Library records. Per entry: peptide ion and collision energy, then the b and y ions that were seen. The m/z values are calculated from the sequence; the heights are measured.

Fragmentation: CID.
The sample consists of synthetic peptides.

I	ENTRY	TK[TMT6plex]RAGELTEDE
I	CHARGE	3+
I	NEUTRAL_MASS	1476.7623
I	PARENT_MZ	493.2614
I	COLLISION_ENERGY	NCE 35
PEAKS
148.060:4 y1
263.087:16 y2
308.211:1 b3^2
392.130:3 y3
436.761:20 b6^2
459.313:1 b2
543.827:19 b8^2
606.262:1 y5
608.348:62 b9^2
665.862:100 b10^2
//

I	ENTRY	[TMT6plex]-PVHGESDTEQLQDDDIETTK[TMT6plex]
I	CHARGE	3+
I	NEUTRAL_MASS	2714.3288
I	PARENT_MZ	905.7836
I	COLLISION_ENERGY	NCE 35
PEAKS
477.323:18 y2
578.371:4 y3
583.293:21 y8^2
647.322:18 y9^2
703.864:7 y10^2
767.894:14 y11^2
820.498:4 y5
882.939:14 y13^2
940.452:25 y14^2
948.426:89 b15^2
951.473:29 b7
983.968:7 y15^2
1050.552:57 y7
1052.521:18 b8
1069.490:79 b17^2
1120.014:25 b18^2
1165.579:100 y8
1181.564:39 b9
1293.637:54 y9
1309.622:29 b10
1406.721:25 y10
1422.706:25 b11
1534.780:4 y11
//

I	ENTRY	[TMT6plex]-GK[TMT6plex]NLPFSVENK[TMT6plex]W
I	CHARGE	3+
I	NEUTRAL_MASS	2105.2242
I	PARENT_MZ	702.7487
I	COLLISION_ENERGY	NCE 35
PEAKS
322.728:2 b2^2
379.750:49 b3^2
436.292:100 b4^2
452.758:5 y5^2
484.818:10 b5^2
496.274:10 y6^2
558.352:78 b6^2
562.355:24 y2
601.869:98 b7^2
618.335:20 y8^2
644.450:15 b2
651.403:51 b8^2
674.877:12 y9^2
676.398:54 y3
715.924:37 b9^2
731.898:5 y10^2
758.492:20 b3
772.945:22 b10^2
805.441:61 y4
871.577:34 b4
904.509:24 y5
910.527:7 y11^2
951.574:10 b11^2
968.629:7 b5
991.541:39 y6
1115.698:5 b6
1138.609:12 y7
1202.730:2 b7
1235.662:46 y8
1348.746:2 y9
//

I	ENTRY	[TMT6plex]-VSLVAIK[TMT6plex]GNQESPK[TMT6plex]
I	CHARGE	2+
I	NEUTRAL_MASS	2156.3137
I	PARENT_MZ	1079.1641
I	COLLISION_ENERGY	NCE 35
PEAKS
329.239:11 b1
376.276:24 y1
416.271:23 b2
473.328:75 y2
529.355:41 b3
560.361:42 y3
585.405:5 b7^2
613.915:1 b8^2
628.423:60 b4
670.937:2 b9^2
673.396:13 y8^2
689.403:11 y4
699.460:81 b5
729.938:14 y9^2
734.966:11 b10^2
765.456:25 y10^2
799.488:26 b11^2
812.544:42 b6
814.990:9 y11^2
817.462:12 y5
843.004:21 b12^2
871.532:13 y12^2
891.530:5 b13^2
915.048:46 y13^2
931.505:19 y6
988.526:100 y7
1169.802:79 b7
1226.824:14 b8
1340.867:22 b9
1345.784:80 y8
1458.868:32 y9
1468.925:22 b10
1529.905:59 y10
1597.968:66 b11
1628.974:18 y11
1685.000:50 b12
1742.058:8 y12
1782.053:3 b13
1829.090:16 y13
//

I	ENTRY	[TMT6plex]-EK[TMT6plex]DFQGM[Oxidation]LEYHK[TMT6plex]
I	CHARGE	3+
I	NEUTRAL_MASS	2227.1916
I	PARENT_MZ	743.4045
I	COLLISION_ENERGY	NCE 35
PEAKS
257.171:3 y2^2
338.703:5 y3^2
358.739:3 b2^2
359.213:4 b1
376.276:21 y1
403.224:2 y4^2
416.252:20 b3^2
459.766:2 y5^2
489.787:4 b4^2
513.335:21 y2
533.284:2 y6^2
553.816:12 b5^2
561.794:3 y7^2
582.327:11 b6^2
655.844:6 b7^2
676.398:21 y3
699.358:49 y9^2
712.386:100 b8^2
716.471:68 b2
776.908:18 b9^2
805.441:8 y4
831.498:10 b3
858.439:11 b10^2
918.525:7 y5
926.969:6 b11^2
935.500:2 y11^2
978.566:2 b4
1106.625:3 b5
1122.582:2 y7
1163.646:1 b6
1397.708:1 y9
//

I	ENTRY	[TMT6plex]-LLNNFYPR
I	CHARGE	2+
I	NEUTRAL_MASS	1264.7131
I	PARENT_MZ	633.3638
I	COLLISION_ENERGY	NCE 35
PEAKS
272.172:15 y2
343.254:43 b1
435.235:11 y3
456.338:23 b2
462.240:2 y7^2
570.381:21 b3
582.303:23 y4
684.424:49 b4
696.346:13 y5
810.389:38 y6
831.493:72 b5
923.473:81 y7
994.556:100 b6
1091.609:9 b7
//

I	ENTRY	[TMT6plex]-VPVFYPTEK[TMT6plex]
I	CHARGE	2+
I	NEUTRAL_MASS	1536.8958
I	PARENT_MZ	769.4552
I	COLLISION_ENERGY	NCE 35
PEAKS
329.239:38 b1
376.276:10 y1
426.291:1 b2
505.318:3 y2
507.279:2 y6^2
525.360:4 b3
605.339:8 y8^2
606.366:4 y3
672.428:8 b4
703.419:36 y4
835.492:13 b5
866.482:13 y5
932.544:2 b6
1013.551:10 y6
1112.619:2 y7
1162.635:4 b8
1209.672:100 y8
//

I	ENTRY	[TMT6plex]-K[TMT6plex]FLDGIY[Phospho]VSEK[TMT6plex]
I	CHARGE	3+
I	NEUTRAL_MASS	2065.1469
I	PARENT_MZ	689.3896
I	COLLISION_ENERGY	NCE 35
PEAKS
294.218:1 b1^2
367.752:3 b2^2
376.276:5 y1
424.294:4 b3^2
481.807:100 b4^2
505.318:3 y2
510.318:8 b5^2
552.781:4 y7^2
566.860:8 b6^2
587.428:1 b1
592.350:10 y3
737.909:5 b8^2
845.947:3 b10^2
934.448:6 y5
962.608:2 b4
1047.532:1 y6
1104.554:25 y7
1219.581:1 y8
//

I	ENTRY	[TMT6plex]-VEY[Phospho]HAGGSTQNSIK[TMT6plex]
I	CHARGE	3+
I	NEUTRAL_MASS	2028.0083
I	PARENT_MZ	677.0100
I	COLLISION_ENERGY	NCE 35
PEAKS
329.239:2 b1
345.721:1 y4^2
376.276:27 y1
419.689:13 b4^2
455.207:8 b5^2
458.281:5 b2
460.274:2 y6^2
483.718:6 b6^2
489.360:12 y2
503.790:3 y7^2
512.229:15 b7^2
532.301:3 y8^2
555.745:7 b8^2
560.812:4 y9^2
576.392:13 y3
596.330:6 y10^2
606.268:9 b9^2
664.860:100 y11^2
670.298:7 b10^2
690.435:16 y4
701.311:2 b3
727.319:15 b11^2
770.835:3 b12^2
786.374:2 y12^2
818.493:22 y5
827.377:5 b13^2
838.370:9 b4
850.896:2 y13^2
909.407:5 b5
919.541:8 y6
966.428:1 b6
1006.573:2 y7
1023.450:1 b7
1063.594:2 y8
1120.616:5 y9
//

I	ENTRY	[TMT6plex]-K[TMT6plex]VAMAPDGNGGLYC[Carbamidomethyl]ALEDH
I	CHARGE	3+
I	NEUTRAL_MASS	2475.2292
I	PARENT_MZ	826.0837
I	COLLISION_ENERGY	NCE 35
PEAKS
271.104:12 y2
294.218:3 b1^2
343.752:5 b2^2
379.270:25 b3^2
400.146:7 y3
444.791:44 b4^2
454.184:2 y7^2
480.309:50 b5^2
510.726:3 y8^2
513.230:9 y4
528.836:3 b6^2
584.267:13 y5
586.349:100 b7^2
587.428:25 b1
614.860:9 b8^2
624.769:6 y11^2
653.280:3 y12^2
671.881:27 b9^2
686.497:8 b2
700.392:20 b10^2
710.794:8 y13^2
728.903:51 b11^2
744.298:25 y6
757.534:26 b3
759.320:37 y14^2
785.445:63 b12^2
794.838:21 y15^2
860.359:3 y16^2
866.976:48 b13^2
888.574:22 b4
895.877:3 y17^2
907.361:23 y7
945.411:3 y18^2
946.992:41 b14^2
959.611:45 b5
982.510:56 b15^2
1020.445:4 y8
1039.052:34 b16^2
1056.664:1 b6
1077.467:5 y9
1103.574:56 b17^2
1134.488:11 y10
1161.087:98 b18^2
1171.691:14 b7
1228.712:2 b8
1248.531:2 y11
1305.553:27 y12
1342.755:2 b9
1399.777:3 b10
1420.580:4 y13
1517.633:11 y14
1569.882:2 b12
1588.670:3 y15
1719.710:2 y16
1889.816:1 y18
//

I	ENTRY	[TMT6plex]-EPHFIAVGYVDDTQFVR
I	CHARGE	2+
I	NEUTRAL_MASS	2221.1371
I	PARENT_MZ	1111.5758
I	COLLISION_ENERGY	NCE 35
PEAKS
359.213:28 b1
456.266:2 b2
540.806:3 b8^2
549.314:4 y4
571.777:1 y9^2
593.324:17 b3
622.337:3 b9^2
650.362:92 y5
740.393:36 b4
765.389:48 y6
786.898:1 b12^2
815.417:3 y14^2
853.477:49 b5
880.416:11 y7
883.947:3 y15^2
901.452:3 b14^2
924.514:48 b6
932.473:30 y16^2
974.986:3 b15^2
979.484:15 y8
1023.582:43 b7
1024.520:22 b16^2
1080.604:18 b8
1142.548:15 y9
1199.569:100 y10
1243.667:11 b9
1298.638:54 y11
1342.736:5 b10
1369.675:82 y12
1457.763:30 b11
1482.759:43 y13
1572.790:56 b12
1629.827:24 y14
1673.837:1 b13
1766.886:4 y15
1863.939:59 y16
1948.964:2 b15
//

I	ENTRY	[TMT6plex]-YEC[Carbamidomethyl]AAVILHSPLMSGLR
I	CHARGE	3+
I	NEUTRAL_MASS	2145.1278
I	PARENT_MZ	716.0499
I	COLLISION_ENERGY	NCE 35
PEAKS
288.203:1 y2
338.694:3 y6^2
345.224:3 y3
387.221:2 y7^2
393.234:1 b1
430.737:2 y8^2
432.257:4 y4
499.266:18 y9^2
555.808:10 y10^2
563.297:4 y5
612.350:6 y11^2
643.842:26 b9^2
661.884:9 y12^2
676.381:7 y6
682.307:8 b3
687.358:83 b10^2
697.403:5 y13^2
732.921:1 y14^2
735.884:2 b11^2
753.344:12 b4
773.434:100 y7
792.426:7 b12^2
812.937:2 y15^2
824.381:53 b5
857.947:3 b13^2
860.466:88 y8
877.458:3 y16^2
901.463:2 b14^2
923.449:73 b6
929.973:3 b15^2
986.515:10 b16^2
997.525:72 y9
1036.533:45 b7
1110.609:14 y10
1149.618:48 b8
1223.693:4 y11
//